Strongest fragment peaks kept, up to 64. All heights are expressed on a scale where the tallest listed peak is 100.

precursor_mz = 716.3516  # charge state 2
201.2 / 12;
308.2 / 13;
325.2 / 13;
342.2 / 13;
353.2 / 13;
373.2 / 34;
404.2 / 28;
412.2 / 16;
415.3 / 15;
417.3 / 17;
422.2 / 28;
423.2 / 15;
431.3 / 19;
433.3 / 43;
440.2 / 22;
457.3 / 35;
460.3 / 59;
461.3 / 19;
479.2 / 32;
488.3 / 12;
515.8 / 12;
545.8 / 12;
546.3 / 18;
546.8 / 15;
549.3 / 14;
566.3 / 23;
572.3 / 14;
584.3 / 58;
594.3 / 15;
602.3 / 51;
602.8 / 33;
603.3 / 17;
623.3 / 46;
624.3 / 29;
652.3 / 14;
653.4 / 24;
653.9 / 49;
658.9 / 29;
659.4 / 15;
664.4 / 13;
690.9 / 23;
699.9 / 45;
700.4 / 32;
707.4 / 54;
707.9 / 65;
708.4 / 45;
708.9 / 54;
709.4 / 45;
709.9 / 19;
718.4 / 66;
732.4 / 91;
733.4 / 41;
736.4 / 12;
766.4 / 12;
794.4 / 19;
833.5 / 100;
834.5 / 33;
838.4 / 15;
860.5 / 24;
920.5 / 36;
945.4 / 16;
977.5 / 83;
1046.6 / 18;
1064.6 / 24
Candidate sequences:
1) DLLDDKPSDGTQK, 99%
PTMs: none
Molecular formula: C59H98N16O25
Intensity explained: 25%
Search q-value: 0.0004
Order not fixed by the main ion series: P7-D9, G10-K13
Annotated peaks:
m/z 201.2: a2
m/z 342.2: b3
m/z 415.3: y4-H2O
m/z 433.3: y4
m/z 457.3: b4
m/z 488.3: y9 2+
m/z 545.8: y10 2+
m/z 572.3: b5
m/z 602.3: y11 2+
m/z 658.9: y12 2+
m/z 700.4: b6
m/z 707.4: precursor-H2O 2+
m/z 732.4: y7
m/z 733.4: y7 M+1
m/z 860.5: y8

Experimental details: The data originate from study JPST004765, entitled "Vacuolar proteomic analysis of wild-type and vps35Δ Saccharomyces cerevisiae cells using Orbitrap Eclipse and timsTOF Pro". Organism(s): Saccharomyces cerevisiae. Sample details: strain: BY4741; material: isolated vacuoles; genotype: vps35 deletion; time: stationary phase. The digesting enzyme was trypsin. Expect fragment mass errors of up to 0.5 m/z.